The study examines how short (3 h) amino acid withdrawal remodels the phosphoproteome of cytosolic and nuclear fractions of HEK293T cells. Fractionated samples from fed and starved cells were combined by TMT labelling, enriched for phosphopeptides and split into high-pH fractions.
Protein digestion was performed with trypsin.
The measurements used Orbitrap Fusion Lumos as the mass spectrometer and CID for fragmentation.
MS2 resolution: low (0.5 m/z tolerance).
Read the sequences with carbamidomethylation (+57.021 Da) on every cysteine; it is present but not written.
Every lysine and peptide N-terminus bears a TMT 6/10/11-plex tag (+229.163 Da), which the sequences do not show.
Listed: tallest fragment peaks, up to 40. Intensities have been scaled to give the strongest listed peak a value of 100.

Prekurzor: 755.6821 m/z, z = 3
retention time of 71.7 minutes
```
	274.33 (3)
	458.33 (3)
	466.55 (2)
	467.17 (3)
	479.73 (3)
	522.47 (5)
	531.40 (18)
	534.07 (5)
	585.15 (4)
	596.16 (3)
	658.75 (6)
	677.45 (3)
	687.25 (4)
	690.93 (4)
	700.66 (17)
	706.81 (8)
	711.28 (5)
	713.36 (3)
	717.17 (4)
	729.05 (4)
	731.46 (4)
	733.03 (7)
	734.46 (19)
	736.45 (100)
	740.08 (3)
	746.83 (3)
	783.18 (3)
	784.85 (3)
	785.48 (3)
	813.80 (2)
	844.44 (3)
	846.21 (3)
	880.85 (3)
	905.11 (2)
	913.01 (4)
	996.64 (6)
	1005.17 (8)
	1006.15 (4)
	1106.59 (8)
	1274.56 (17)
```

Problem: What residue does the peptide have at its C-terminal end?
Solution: It is arginine (R).

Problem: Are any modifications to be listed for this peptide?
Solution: Yes, the peptide has phosphorylation on S15.

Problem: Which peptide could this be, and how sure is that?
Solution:
  ILEDSGFDEQQEFRS[Phospho]R (near certain)

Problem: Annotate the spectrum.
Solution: y4-H3PO4++ = 274.33 | y8-H3PO4++ = 531.40 | y11-H3PO4++ = 690.93 | b4+ = 700.66 | y10++ = 711.28 | y12-H3PO4++ = 734.46 | y11++ = 740.08 | b6+ = 844.44 | y15-H3PO4++ = 913.01 | b8+ = 1106.59 | y9+ = 1274.56

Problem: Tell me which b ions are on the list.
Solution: b4, b6 and b8.